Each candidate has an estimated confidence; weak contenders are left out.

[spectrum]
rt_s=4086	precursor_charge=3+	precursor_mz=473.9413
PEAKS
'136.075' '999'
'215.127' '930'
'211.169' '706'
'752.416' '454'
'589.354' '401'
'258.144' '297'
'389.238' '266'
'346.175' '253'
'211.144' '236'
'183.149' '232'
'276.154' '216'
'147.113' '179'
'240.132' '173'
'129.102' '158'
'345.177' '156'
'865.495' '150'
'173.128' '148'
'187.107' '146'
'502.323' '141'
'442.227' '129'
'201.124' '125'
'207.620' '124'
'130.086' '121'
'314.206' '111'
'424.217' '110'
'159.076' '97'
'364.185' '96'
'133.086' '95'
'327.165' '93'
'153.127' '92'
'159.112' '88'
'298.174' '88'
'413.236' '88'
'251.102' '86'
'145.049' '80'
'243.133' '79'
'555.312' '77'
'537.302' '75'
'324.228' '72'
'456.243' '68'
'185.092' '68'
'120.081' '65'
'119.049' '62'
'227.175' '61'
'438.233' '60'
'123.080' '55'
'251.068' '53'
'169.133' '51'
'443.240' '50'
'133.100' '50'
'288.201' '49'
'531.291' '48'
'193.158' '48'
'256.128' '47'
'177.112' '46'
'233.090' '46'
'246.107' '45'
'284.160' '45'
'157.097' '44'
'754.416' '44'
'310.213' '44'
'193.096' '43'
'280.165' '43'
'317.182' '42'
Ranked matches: {"VSASPLLYSLLEK": 0.99}
Backbone bonds with an ion: 11 of 12
Precursor neutral mass: 1418.802 Da
Matched peaks: 129.102 y1-H2O, 130.086 y1-NH3, 136.075 Imm-Y, 147.113 y1, 157.097 int SP-CO, 159.076 int SA, 159.112 a2, 173.128 int SL-CO, 183.149 int PL-CO, 185.092 int SP, 187.107 b2, 201.124 int SL, 211.144 int PL, 227.175 int LL, 233.090 int YS-H2O, 240.132 b3-H2O, 243.133 int LE, 246.107 int SAS, 251.102 int YS, 256.128 int ASP, 258.144 b3, 276.154 y2, 280.165 int SPL-H2O, 298.174 int SPL, 314.206 int SLL, 317.182 a4, 324.228 int PLL, 327.165 b4-H2O, 345.177 b4, 346.175 int LYS-H2O, 364.185 int LYS, 389.238 y3, 424.217 b5-H2O, 442.227 b5, 502.323 y4, 537.302 b6-H2O, 555.312 b6, 589.354 y5, 752.416 y6, 865.495 y7

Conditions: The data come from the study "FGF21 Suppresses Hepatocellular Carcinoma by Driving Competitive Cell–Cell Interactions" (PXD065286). Sample origin: Canis lupus familiaris. Sample details: strain: MDCK; material: cells; genotype: FLAG-tagged ASK1 stable expression with tetracycline-inducible Scrib shRNA; extract: biotin switch, anti-FLAG immunoprecipitation of ASK1, trypsin digest. The protease used was trypsin. Instrument | Q Exactive.